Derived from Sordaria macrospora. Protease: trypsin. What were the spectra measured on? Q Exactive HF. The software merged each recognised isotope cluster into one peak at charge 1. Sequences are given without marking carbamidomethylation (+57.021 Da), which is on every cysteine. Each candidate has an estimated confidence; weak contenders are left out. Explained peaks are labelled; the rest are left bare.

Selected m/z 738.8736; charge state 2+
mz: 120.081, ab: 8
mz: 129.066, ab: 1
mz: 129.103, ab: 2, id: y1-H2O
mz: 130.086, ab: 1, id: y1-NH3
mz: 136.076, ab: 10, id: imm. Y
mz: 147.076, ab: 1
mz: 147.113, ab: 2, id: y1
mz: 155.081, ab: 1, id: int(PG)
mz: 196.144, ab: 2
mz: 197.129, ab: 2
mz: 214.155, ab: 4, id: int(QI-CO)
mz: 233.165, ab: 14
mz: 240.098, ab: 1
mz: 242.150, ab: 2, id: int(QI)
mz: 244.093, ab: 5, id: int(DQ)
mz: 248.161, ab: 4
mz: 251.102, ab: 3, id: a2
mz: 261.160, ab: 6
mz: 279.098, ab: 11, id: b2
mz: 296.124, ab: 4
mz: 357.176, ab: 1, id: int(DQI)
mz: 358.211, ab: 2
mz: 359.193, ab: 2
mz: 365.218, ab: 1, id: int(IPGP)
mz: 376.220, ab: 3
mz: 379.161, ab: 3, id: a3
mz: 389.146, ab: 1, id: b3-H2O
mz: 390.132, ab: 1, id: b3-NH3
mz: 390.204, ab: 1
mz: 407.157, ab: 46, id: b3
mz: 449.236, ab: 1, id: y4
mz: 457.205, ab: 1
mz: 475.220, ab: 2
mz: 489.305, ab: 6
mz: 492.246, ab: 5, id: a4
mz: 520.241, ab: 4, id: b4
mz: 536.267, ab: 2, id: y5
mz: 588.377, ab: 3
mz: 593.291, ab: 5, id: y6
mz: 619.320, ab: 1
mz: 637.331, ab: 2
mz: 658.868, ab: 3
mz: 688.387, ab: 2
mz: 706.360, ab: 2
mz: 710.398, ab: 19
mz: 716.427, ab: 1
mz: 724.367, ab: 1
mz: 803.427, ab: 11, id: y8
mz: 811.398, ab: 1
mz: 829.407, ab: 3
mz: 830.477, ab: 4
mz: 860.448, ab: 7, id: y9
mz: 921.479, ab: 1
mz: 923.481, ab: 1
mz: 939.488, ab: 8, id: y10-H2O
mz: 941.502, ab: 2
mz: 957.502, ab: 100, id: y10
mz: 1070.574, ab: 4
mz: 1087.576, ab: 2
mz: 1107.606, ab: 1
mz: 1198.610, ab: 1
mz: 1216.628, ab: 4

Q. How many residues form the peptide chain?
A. Residue count: 14.

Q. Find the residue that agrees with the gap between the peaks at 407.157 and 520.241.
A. Between the peaks lies a gap of 113.084, matching leucine or isoleucine (L/I), for which the residue mass is 113.084.

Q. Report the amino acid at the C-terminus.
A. That is lysine (K).

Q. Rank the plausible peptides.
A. YDQIPGPLGSQSSK
Est. probability: 99%
Other possibilities: -

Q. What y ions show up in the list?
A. y1, y4, y5, y6, y8, y9 and y10.

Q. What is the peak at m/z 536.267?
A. That's y5 at m/z 536.267, in other words the last 5 residues (SQSSK), charge 1+.

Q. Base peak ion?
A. The peak at m/z 957.502 is assigned to y10, which represents the last 10 residues (PGPLGSQSSK), charge 1+.